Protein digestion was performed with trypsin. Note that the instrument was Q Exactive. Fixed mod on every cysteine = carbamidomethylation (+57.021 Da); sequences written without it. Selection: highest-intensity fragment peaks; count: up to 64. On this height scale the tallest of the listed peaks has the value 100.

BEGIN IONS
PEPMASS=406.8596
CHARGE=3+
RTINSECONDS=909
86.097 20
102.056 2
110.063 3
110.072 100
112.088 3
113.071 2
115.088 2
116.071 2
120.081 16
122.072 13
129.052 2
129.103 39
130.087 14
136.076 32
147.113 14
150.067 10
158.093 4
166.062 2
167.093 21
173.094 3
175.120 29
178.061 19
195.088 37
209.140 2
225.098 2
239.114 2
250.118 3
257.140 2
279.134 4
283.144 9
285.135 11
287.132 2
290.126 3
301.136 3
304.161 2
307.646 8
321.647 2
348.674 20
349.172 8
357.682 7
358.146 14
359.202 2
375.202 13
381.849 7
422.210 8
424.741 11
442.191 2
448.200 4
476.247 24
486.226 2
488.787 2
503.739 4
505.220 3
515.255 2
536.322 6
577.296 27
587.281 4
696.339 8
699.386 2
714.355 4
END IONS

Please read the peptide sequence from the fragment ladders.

Precursor (3+) at m/z 406.8596: neutral mass 1217.557 Da.

y series | from C-terminus | start H2O + H+ (19.018):
y1 175.120: +156.102 = R
y2 304.161: +129.041 = E
y3 375.202: +71.041 = A
y4 476.247: +101.045 = T
y5 577.296: +101.049 = T
y6 714.355: +137.059 = H
The whole peptide (MH+) lies 504.21 above the last y ion, matching residues left unassigned

b ladder (N-terminus first), start = proton (1.007):
b2 195.088: +194.081 = a gap, perhaps G + H
b3 358.146: +163.058 = Y
b4 505.220: +147.074 = F

Together the steps give <gap 194.081>YFHTTAER, with each open stretch written as its mass.

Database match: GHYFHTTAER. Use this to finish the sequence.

GH accounts for the 194.081 gap (calc. 194.080).
The peptide's calculated mass is 1217.558 Da.

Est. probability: 99%
Peaks accounted for:
- y1, 175.12
- y2, 304.16
- y3, 375.20
- y4, 476.25
- y5, 577.30
- y6, 714.36
- y6 2+, 357.68
- b2, 195.09
- b3, 358.15
- b4, 505.22
- b5 2+, 321.65
- y1-NH3, 158.09
- y2-NH3, 287.13
- y6-H2O, 696.34
- y6-H2O 2+, 348.67
- y6-NH3 2+, 349.17
- y7-H2O 2+, 422.21
- y8-H2O 2+, 503.74
- a2, 167.09
- int TA, 173.09
- int HT, 239.11
- int FH-CO, 257.14
- int FH, 285.14
- int HYF, 448.20
- imm E, 102.06
- imm H, 110.07
- imm R-NH3, 112.09
- imm F, 120.08
- imm Y, 136.08